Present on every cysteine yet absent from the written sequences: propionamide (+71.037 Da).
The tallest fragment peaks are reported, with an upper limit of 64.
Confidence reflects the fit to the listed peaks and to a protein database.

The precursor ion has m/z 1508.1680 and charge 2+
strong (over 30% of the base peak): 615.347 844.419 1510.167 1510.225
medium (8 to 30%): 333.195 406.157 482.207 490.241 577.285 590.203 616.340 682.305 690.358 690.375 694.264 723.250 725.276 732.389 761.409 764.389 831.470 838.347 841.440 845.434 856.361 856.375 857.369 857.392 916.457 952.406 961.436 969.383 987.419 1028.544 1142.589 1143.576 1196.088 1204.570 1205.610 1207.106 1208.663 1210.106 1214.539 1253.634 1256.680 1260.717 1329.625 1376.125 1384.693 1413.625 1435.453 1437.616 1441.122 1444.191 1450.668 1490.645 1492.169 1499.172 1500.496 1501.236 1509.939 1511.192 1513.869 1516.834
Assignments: 615.35: y5, 844.42: y7, 1499.17: precursor-H2O^2, 1204.57: y21^2, 845.43: y14^2, 723.25: b6, 1028.54: y9, 1142.59: y10, 590.20: b5-H2O
ID: SDFEEN(+0.98)GSMDNVCLFLNLANDPTIER
Match confidence: favoured

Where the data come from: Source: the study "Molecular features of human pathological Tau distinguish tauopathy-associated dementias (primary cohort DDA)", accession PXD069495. The sample material stems from Homo sapiens. The sample: material: cerebral cortex; clinical group: Alzheimer disease; extract: sarkosyl-insoluble fraction. Enzymatic digestion was performed using trypsin. Data were collected on timsTOF Pro.